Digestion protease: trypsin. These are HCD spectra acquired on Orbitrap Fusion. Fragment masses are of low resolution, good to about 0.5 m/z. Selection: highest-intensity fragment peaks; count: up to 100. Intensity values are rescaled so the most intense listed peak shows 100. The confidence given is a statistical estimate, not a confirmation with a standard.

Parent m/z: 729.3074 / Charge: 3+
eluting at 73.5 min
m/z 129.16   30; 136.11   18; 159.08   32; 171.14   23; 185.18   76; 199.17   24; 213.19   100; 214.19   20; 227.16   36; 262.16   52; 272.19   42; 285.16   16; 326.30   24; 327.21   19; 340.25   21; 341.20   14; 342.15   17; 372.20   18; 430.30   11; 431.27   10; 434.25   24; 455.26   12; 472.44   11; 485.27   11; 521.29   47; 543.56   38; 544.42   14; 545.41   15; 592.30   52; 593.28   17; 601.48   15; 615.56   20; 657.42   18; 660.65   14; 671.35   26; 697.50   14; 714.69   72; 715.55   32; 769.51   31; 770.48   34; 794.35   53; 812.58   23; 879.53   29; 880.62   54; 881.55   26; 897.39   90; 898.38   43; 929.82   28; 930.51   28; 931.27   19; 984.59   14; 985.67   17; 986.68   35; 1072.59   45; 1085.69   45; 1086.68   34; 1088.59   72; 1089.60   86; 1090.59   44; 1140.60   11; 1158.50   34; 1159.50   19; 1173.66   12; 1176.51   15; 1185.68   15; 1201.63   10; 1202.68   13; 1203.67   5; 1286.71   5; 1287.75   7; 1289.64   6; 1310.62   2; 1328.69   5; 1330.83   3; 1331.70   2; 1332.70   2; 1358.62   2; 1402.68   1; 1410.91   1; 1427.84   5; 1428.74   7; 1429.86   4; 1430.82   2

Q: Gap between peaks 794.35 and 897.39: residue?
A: The observed gap, 103.04, agrees with the residue mass of cysteine (C), 103.01.

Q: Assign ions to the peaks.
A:
mz,ion
159.08,W immonium
262.16,y2+
430.30,b8++
434.25,y4+
485.27,b5+
521.29,y5+
545.41,b10++
592.30,y6+
593.28,y6+ M+1
671.35,b6+
794.35,y8+
897.39,y9+
898.38,y9+ M+1
1089.60,b10+
1090.59,b10+ M+1
1158.50,b11-H2O+
1159.50,b11-H2O+ M+1
1176.51,b11+
1289.64,b12+
1310.62,y13-NH3+

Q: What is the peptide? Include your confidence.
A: GPGSWWTSTESLCSDASGDSR
Assignment confidence: very strong

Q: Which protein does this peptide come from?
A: KN motif and ankyrin repeat domain-containing protein 2 (Kank2, Q8BX02), residues 76 to 96.

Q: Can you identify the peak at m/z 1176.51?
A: Assignment for m/z 1176.51: b11+, i.e. the first 11 residues (GPGSWWTSTES), charge 1+.

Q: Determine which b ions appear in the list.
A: b5, b6, b8, b10, b11 and b12.

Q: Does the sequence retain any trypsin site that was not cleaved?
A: The peptide contains none.